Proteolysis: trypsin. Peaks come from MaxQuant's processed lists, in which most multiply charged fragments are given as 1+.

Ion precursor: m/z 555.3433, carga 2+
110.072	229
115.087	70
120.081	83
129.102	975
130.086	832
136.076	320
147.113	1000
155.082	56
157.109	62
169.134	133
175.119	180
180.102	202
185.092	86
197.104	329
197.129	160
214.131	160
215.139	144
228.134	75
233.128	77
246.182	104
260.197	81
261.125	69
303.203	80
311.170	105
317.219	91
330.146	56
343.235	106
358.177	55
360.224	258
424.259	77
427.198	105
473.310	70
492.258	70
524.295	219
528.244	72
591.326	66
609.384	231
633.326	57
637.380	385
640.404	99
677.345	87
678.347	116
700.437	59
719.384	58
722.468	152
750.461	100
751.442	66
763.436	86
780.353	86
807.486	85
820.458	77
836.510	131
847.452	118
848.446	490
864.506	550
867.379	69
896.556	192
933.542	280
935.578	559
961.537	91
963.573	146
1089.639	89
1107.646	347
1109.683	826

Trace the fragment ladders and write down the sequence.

A neutral mass of 1108.672 Da follows from the precursor at m/z 555.3433 with charge 2+.

y ladder, starting at 19.018 for water plus a proton, read from the C-terminus:
y1 147.113: +128.095 = K
y2 246.182: +99.069 = V
y3 303.203: +57.021 = G
y4 360.224: +57.021 = G
y5 473.310: +113.086 = L/I
y7 700.437: +227.127 = a gap that may be A + R, or L/I + N, or Q + V (this step gives no order)
y9 896.556: +196.119 = a gap that may be P + V (this step gives no order)
Delta (MH+ - last y): 213.12 = a gap that may be G + R, or N + V (this step gives no order)

Beginning at a proton (1.007), read the b ions from the N-terminus:
b2 214.131: +213.124 = a gap that may be G + R, or N + V (this step gives no order)
b 524.295: +310.164 = residues left unassigned
b 637.380: +113.085 = L/I
b 750.461: +113.081 = L/I
b 807.486: +57.025 = G
b 864.506: +57.020 = G
b 963.573: +99.067 = V
From the last b ion up to MH+ less water: 128.10 = K

Between the cleavages of b 524.295 and y 700.437, by the precursor mass: 114.05 = N

What the steps support is {213.124}{196.119}NLLGGVK; they leave the rest open. Leu and Ile weigh the same, so both are written L.

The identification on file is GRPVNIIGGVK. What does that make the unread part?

Gap 213.124 -> GR (213.123)
Gap 196.119 -> PV (196.121)
Its calculated mass is 1108.672 Da, and the precursor gives 1108.672.

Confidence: confident
Peak identities: 147.113: y1, 246.182: y2, 303.203: y3, 360.224: y4, 473.310: y5, 700.437: y7, 896.556: y9, 214.131: b2, 524.295: b5, 637.380: b6, 750.461: b7, 807.486: b8, 864.506: b9, 963.573: b10, 129.102: y1-H2O, 130.086: y1-NH3, 197.104: b2-NH3, 609.384: a6, 722.468: a7, 836.510: a9, 935.578: a10, 1109.683: precursor, 228.134: int. IGG, 311.170: int. PVN, 424.259: int. PVNI